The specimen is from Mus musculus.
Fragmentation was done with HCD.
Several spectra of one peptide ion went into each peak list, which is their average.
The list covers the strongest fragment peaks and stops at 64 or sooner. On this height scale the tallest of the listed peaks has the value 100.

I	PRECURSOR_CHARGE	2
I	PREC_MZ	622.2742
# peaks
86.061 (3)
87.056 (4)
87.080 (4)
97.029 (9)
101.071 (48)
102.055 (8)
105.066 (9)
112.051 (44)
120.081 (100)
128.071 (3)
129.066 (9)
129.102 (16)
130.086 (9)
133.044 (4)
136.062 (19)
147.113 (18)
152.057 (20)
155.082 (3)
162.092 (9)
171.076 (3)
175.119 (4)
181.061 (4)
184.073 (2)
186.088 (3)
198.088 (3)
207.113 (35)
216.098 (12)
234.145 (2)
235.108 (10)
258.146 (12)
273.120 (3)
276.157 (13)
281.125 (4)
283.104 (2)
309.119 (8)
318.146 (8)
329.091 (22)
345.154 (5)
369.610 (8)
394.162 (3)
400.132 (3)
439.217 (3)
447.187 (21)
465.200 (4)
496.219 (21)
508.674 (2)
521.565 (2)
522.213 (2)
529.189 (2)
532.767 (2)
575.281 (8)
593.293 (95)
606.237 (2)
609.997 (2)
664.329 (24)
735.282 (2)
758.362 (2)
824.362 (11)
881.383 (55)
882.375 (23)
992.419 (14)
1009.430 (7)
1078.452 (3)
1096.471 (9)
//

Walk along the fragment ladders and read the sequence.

A precursor at m/z 622.2742 with charge 2+ means a neutral mass of 1242.534 Da.

The y series goes from the C-terminus, and its starting value is water plus a proton (19.018):
y1 147.113: +128.095 = K
y2 276.157: +129.044 = E
y3 439.217: +163.060 = Y
y5 593.293: +154.076 = a gap (could be G + P, in either order)
y6 664.329: +71.036 = A
y? 824.362: +160.033 = a gap (could be C + G, in either order)
y? 881.383: +57.021 = G
y? 1096.471: +215.088 = a gap (could be N + T, or Q + S, in either order)
How far from the last y ion to MH+? 147.07 = F

These singly charged ions give only part of the sequence: F<215.088>G<160.033>A<154.076>YEK.

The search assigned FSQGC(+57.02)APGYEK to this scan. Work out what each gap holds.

The gap of 215.088 is SQ, calculated 215.091.
The gap of 160.033 is C(+57.02), calculated 160.031.
The gap of 154.076 is PG, calculated 154.074.
The whole peptide comes to 1242.534 Da, against 1242.534 measured.

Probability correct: 99%
Fragment matches:
| m/z | ion |
|---|---|
| 147.113 | y1 |
| 276.157 | y2 |
| 439.217 | y3 |
| 593.293 | y5 |
| 664.329 | y6 |
| 824.362 | y7 |
| 881.383 | y8 |
| 1096.471 | y10 |
| 235.108 | b2 |
| 129.102 | y1-H2O |
| 130.086 | y1-NH3 |
| 258.146 | y2-H2O |
| 575.281 | y5-H2O |
| 992.419 | y9-NH3 |
| 496.219 | y9-H2O 2+ |
| 1078.452 | y10-H2O |
| 345.154 | b3-H2O |
| 207.113 | a2 |
| 155.082 | PG internal |
| 186.088 | QG internal |
| 198.088 | SQ-H2O internal |
| 216.098 | SQ internal |
| 273.120 | SQG internal |
| 318.146 | PGY internal |
| 447.187 | PGYE internal |
| 101.071 | imm Q |
| 102.055 | imm E |
| 120.081 | imm F |
| 133.044 | imm C(cam) |
| 882.375 | y8 isotope |